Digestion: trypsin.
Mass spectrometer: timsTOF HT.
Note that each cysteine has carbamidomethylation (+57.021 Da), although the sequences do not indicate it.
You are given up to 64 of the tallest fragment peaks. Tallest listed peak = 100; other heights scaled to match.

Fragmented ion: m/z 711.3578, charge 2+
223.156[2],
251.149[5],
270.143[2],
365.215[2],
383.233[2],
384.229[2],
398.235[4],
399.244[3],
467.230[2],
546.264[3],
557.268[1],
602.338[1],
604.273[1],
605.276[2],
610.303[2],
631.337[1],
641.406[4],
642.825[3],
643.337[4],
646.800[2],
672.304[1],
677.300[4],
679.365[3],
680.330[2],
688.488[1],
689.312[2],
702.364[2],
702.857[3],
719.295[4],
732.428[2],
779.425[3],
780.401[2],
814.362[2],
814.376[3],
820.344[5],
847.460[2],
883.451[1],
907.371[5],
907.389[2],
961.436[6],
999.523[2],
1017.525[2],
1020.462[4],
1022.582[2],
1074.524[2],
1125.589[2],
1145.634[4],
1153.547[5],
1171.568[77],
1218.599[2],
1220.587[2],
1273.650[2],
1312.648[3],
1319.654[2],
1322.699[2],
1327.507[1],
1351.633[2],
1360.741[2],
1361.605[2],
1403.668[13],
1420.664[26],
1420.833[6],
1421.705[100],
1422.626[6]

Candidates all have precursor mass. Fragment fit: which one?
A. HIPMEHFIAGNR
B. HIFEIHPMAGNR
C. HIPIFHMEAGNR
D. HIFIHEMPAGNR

Answer: C, HIPIFHMEAGNR. Ion types: b and y; matched: 4 for A, 3 for B, 8 for C and 3 for D.

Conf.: very high
Peak labels: 1421.705 -> parent, 1171.568 -> y10, 961.436 -> y8, 251.149 -> b2, 1153.547 -> y10-H2O, 677.300 -> y6, 702.857 -> parent-NH3++, 642.825 -> y11++, 546.264 -> y5, 223.156 -> a2, 702.364 -> parent-H2O++, 814.362 -> y7, 1074.524 -> y9
Likely co-fragmented peptide: ISSILSTDANDER [z=2] - 604.273 -> y5, 719.295 -> y6, 820.344 -> y7, 907.371 -> y8, 1020.462 -> y9